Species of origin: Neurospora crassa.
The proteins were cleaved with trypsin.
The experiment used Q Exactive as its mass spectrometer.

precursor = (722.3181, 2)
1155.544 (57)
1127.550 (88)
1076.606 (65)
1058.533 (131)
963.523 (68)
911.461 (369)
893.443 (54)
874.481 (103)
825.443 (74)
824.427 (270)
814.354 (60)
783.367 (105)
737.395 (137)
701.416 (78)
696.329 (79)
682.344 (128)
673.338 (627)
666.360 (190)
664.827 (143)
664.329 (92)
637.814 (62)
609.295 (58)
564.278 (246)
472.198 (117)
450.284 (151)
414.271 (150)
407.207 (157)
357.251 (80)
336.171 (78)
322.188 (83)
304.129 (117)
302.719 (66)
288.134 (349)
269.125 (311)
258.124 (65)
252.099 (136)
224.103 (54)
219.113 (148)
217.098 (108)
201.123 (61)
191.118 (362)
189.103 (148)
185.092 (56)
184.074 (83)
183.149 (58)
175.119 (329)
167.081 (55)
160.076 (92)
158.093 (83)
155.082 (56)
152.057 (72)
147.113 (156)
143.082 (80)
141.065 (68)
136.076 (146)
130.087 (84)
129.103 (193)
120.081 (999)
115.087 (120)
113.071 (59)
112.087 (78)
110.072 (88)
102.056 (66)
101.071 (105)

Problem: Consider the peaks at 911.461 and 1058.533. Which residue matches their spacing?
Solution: The separation is 147.072, consistent with phenylalanine (F) at residue mass 147.068.

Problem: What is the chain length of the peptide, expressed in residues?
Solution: It contains 12 residues.

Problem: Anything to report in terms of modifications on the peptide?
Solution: Yes, the peptide has phosphorylation on S3.

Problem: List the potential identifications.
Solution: AFS[Phospho]FSSASEFRK
Conf.: almost certain
Next best: none in contention

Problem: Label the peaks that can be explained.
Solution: immonium E at 102.06, immonium R-NH3 at 112.09, immonium F at 120.08, y1-H2O at 129.10, y1-NH3 at 130.09, y1 at 147.11, a2 at 191.12, b2 at 219.11, b3-H3PO4 at 288.13, y3 at 450.28, y10-H3PO4++ at 564.28, y11-H3PO4++ at 637.81, y5 at 666.36, precursor-H3PO4++ at 673.34, y6 at 737.40, y7 at 824.43, y8-H2O at 893.44, y8 at 911.46, y9 at 1058.53, y10-H3PO4 at 1127.55

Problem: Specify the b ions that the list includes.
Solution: b2.

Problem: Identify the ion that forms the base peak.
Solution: Assignment for m/z 120.081: immonium F, i.e. the immonium ion of phenylalanine.

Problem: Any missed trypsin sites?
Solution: After R11; 1 in total.

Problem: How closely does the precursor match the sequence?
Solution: Calculated m/z: 722.3188; error: -1.0 ppm.